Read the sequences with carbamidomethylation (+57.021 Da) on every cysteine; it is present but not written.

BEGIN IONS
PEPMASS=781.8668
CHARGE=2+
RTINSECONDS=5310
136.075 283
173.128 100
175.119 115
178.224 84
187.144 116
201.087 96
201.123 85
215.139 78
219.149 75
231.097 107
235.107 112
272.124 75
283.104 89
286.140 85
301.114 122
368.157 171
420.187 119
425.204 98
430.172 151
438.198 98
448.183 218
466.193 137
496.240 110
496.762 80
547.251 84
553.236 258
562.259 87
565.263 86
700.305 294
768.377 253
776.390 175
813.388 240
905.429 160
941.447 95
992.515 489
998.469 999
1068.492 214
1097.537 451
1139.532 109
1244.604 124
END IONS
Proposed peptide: SGSSFVGQLFGQHPD
Probability correct: 99%
Formula: C69H99N19O23; Monoisotopic mass: 1561.7161 Da; Error: +1.9 ppm; Explained intensity: 52%; Bond coverage: 9 of 14; From protein: Carbohydrate sulfotransferase 4 (CHST4, Q8NCG5); Protein positions: 53-67; Protein's organism: Homo sapiens; Order taken from the database: S1-S4, G11-Q12, P14-D15
Peak assignments: {"231.097": "y2", "235.107": "internal SF", "301.114": "b4-H2O", "368.157": "y3", "438.198": "a5", "448.183": "b5-H2O", "466.193": "b5", "547.251": "b6-H2O", "553.236": "y5", "565.263": "b6", "700.305": "y6", "813.388": "y7", "941.447": "y8", "998.469": "y9", "1097.537": "y10", "1244.604": "y11"}

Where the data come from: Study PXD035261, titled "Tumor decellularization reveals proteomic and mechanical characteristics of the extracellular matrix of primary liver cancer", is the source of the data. In terms of species, the sample is from Homo sapiens. The protease used was trypsin. Data were collected with HCD fragmentation on Orbitrap Fusion Lumos.